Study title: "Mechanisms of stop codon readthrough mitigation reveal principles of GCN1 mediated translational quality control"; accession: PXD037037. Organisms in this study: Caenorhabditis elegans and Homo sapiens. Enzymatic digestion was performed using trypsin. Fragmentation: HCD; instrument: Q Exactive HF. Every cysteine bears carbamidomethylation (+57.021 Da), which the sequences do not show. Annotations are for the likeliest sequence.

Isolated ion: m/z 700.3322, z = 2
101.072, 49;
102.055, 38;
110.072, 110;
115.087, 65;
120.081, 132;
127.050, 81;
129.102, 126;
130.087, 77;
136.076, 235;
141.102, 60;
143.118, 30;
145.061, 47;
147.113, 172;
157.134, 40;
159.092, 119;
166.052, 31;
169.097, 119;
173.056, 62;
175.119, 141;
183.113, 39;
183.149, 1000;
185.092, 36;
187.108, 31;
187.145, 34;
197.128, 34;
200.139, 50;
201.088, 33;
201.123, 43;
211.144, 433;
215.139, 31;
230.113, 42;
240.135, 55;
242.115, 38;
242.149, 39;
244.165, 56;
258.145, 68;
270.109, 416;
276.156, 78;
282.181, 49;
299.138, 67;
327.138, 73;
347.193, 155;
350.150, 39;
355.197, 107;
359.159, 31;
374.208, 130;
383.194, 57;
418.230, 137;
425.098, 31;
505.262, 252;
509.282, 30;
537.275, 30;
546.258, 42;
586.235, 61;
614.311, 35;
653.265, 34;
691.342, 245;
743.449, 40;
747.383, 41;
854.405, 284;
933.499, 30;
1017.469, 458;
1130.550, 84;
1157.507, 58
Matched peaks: imm(E) = 102.06, y1-H2O = 129.10, y1-NH3 = 130.09, imm(Y) = 136.08, a2 = 145.06, y1 = 147.11, imm(W) = 159.09, b2 = 173.06, int. PI-CO = 183.15, int. AE = 201.09, int. PI = 211.14, int. SAA = 230.11, a3 = 242.12, y2-H2O = 258.15, b3 = 270.11, y2 = 276.16, y3 = 347.19, int. YW = 350.15, a4 = 355.20, int. SAAE = 359.16, int. PIY = 374.21, b4 = 383.19, y4 = 418.23, y5 = 505.26, int. PIYY = 537.28, b5 = 546.26, y10++ = 614.31, y6 = 691.34, y7 = 854.41, y8 = 1017.47, y9 = 1130.55
Candidate: GDPIYYWSAAEK
ID confidence: near certain, 99%
Chemical formula: C66H90N14O20
Monoisotopic mass: 1398.6456 Da
Precursor mass error: +3.0 ppm
Explained intensity: 74%
Bond coverage: 10 of 11
Species: Caenorhabditis elegans
Precursor neutral mass: 1398.650 Da
Residues whose order the peaks leave open: G1-D2